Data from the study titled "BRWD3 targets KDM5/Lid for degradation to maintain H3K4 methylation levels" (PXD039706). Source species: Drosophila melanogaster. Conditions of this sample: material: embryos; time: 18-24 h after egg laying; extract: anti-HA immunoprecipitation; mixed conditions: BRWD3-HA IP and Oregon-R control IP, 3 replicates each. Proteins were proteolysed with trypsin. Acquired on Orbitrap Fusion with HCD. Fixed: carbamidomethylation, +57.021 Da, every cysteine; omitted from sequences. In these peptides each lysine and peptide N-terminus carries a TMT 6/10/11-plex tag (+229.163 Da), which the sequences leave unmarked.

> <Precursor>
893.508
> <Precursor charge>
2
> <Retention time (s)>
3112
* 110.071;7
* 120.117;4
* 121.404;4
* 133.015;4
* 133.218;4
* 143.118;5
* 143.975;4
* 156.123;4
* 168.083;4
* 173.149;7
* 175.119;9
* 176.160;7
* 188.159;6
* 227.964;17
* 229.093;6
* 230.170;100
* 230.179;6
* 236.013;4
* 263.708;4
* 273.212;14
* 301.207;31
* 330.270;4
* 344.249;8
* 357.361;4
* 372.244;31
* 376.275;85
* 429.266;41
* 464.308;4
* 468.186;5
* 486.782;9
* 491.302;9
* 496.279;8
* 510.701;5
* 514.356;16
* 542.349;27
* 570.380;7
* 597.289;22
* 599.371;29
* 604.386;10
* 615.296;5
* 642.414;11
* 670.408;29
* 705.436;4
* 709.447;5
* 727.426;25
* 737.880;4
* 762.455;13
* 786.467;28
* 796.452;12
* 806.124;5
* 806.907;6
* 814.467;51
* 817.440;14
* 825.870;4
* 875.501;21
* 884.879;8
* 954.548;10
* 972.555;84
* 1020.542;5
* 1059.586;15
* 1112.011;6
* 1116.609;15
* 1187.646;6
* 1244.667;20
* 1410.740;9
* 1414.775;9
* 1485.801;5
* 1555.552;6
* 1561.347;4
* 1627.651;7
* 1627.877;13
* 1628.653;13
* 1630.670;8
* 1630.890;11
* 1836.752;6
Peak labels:
230.170: intact tag
273.212: a1+
301.207: b1+
344.249: a2+
372.244: b2+
376.275: y1+
429.266: b3+
486.782: y7++
491.302: y2+
514.356: a4+
542.349: b4+
597.289: int(PP[Oxidation]GTLD)
599.371: b5+
604.386: y3+
642.414: a6+
670.408: b6+
705.436: y4+
727.426: b7+
762.455: y5+
786.467: a8+
796.452: b8-H2O+
814.467: b8+
875.501: y6+
954.548: y7-H2O+
972.555: y7+
1059.586: y8+
1116.609: y9+
1187.646: y10+
1244.667: y11+
1410.740: b14+
1414.775: y13+
1485.801: y14+
Best match: AAGLGAGSPP[Oxidation]GTLDK, probability 90%
Monoisotopic mass: 1785.0038 Da | Intensity explained: 74% | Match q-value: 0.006 | Observed mass: 1785.001 Da